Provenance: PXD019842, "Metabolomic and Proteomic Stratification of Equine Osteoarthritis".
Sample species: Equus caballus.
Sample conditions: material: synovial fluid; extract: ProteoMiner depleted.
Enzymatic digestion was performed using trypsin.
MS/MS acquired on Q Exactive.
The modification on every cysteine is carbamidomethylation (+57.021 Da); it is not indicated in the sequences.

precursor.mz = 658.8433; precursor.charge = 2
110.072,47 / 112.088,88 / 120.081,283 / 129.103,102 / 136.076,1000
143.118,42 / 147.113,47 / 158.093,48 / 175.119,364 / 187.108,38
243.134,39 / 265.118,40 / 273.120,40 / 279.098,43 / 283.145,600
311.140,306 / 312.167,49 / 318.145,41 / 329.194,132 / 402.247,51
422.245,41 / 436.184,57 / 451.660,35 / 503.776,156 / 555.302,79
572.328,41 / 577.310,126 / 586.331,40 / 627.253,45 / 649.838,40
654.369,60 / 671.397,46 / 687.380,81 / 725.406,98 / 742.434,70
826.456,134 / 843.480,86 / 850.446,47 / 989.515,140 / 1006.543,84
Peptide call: YFYTAVSRPGR (confidence 99%)
Theoretical neutral mass: 1315.6673 Da
Error: +3.6 ppm
Bond coverage: 8 of 10
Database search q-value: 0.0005
Neutral mass: 1315.672 Da
Ion assignments:
  175.119 y1
  329.194 y3
  572.328 y5
  671.397 y6
  742.434 y7
  843.480 y8
  422.245 y8^2+
  1006.543 y9
  503.776 y9^2+
  577.310 y10^2+
  311.140 b2
  158.093 y1-17
  312.167 y3-17
  555.302 y5-17
  654.369 y6-17
  725.406 y7-17
  826.456 y8-17
  989.515 y9-17
  283.145 a2
  649.838 p-18^2+
  187.108 int. VS
  265.118 int. YT
  112.088 immonium R-17
  120.081 immonium F
  136.076 immonium Y